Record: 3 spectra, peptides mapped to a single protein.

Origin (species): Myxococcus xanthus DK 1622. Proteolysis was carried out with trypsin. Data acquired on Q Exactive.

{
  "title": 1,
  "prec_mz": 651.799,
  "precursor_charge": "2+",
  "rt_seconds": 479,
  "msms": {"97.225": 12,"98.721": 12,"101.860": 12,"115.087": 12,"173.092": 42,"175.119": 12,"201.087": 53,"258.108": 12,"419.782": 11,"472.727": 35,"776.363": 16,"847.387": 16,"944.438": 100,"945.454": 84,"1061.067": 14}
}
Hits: {"AEGTPAAEGSEQR": "99%"}
Marked peaks: a2 (173.092), y1 (175.119), b2 (201.087), b3 (258.108), y9++ (472.727), y7 (776.363), y8 (847.387), y9 (944.438)

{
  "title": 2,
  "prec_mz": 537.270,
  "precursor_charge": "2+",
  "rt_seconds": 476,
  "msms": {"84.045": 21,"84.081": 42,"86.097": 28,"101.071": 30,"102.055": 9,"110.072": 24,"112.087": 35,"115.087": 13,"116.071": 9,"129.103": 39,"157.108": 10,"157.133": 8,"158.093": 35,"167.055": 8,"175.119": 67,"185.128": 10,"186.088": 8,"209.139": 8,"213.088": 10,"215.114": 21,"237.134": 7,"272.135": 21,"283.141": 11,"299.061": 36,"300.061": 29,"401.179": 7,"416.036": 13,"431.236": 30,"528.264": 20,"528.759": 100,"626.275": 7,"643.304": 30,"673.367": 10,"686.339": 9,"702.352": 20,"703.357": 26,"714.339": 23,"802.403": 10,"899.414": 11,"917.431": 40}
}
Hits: {"RDELEAQGR": "99%"}
Marked peaks: imm(E-H2O) (84.045), imm(L/I) (86.097), imm(Q) (101.071), imm(E) (102.055), imm(R-NH3) (112.087), y1-H2O (157.108), y1-NH3 (158.093), y1 (175.119), internal-QG (186.088), y2-NH3 (215.114), b2 (272.135), b3 (401.179), y4 (431.236), prec-H2O++ (528.264), prec-NH3++ (528.759), b5-NH3 (626.275), b5 (643.304), y6 (673.367), b6 (714.339), y7 (802.403), b8 (899.414), y8 (917.431)

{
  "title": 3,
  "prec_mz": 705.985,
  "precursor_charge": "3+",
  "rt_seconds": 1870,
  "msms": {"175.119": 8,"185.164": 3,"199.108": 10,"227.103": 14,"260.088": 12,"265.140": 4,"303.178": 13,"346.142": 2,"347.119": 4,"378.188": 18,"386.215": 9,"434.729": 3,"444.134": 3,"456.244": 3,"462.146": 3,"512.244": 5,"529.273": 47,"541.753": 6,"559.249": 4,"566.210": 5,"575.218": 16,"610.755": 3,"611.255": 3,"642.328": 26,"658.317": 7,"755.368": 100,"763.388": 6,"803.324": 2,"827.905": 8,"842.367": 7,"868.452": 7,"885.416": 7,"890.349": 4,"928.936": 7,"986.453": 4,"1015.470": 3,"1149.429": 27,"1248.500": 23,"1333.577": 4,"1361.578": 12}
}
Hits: {"SGDSDEASREDVLPEPEQR": "99%"}
Marked peaks: y1 (175.119), internal-PE-CO (199.108), internal-PE (227.103), b3 (260.088), y4++ (265.140), y2 (303.178), b4 (347.119), y6++ (378.188), y7++ (434.729), b5-H2O (444.134), b5 (462.146), y4-NH3 (512.244), y4 (529.273), b11-H2O++ (566.210), b11++ (575.218), y5 (658.317), y6 (755.368), y13++ (763.388), y14++ (827.905), y7 (868.452), y15++ (885.416), y16++ (928.936), y17++ (986.453), b11 (1149.429), b12 (1248.500), b13 (1361.578)

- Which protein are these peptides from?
  ParBC domain-containing protein (padC, Q1D3H3).

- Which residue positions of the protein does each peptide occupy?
  AEGTPAAEGSEQR (92-104), SGDSDEASREDVLPEPEQR (269-287), RDELEAQGR (398-406).

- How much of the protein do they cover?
  The protein has 489 residues and they cover 41 of them (8%).